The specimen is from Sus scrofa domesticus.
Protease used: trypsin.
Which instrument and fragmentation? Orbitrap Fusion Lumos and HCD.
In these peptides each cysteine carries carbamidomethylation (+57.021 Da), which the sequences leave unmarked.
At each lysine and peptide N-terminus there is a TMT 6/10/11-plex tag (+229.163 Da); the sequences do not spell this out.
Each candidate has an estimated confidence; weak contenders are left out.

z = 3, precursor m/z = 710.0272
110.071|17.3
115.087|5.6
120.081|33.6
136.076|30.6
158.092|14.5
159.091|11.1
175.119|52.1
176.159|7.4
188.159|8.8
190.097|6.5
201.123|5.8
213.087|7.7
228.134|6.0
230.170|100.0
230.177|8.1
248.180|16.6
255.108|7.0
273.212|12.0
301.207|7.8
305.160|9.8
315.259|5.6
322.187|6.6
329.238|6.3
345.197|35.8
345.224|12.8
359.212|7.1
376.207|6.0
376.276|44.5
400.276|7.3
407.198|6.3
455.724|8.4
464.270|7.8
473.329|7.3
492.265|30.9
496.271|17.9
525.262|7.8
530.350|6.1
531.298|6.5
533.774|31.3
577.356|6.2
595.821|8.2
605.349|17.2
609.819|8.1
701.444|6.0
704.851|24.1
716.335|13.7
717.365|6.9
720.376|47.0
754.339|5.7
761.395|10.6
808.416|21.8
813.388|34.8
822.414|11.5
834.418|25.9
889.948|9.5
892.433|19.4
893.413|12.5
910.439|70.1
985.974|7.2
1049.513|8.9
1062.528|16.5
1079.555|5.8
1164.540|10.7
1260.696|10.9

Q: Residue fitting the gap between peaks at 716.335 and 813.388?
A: The observed gap, 97.053, agrees with the residue mass of proline (P), 97.053.

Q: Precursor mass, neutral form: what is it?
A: 2127.060 Da, from (m/z − 1.00728) × 3.

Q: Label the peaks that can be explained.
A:
175.119,y1 +R
322.187,y2 +F
716.335,y6
813.388,y7 +P
407.198,y7++
910.439,y8 +P
455.724,y8++
533.774,y9++ +R
704.851,y12++ +NLD
892.433,y15++ +FID
345.197,b1 +D
492.265,b2 +F
605.349,b3 +I
720.376,b4 +D
834.418,b5 +N
1062.528,b7 +LD
609.819,b8++ +R
822.414,b13++
158.092,y1-NH3
305.160,y2-NH3
893.413,y8-NH3
1049.513,y9-NH3
525.262,y9-NH3++
1164.540,y10-NH3
464.270,a2
577.356,a3
228.134,int NL
120.081,immonium F
136.076,immonium Y
230.170,intact tag

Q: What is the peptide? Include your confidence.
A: DFIDNLDRPPGSSYFR (prob. 99%)

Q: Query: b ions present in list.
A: b1, b2, b3, b4, b5, b7, b8 and b13.

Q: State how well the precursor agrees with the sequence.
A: Compared with the calculated m/z (710.0269), the error amounts to +0.5 ppm.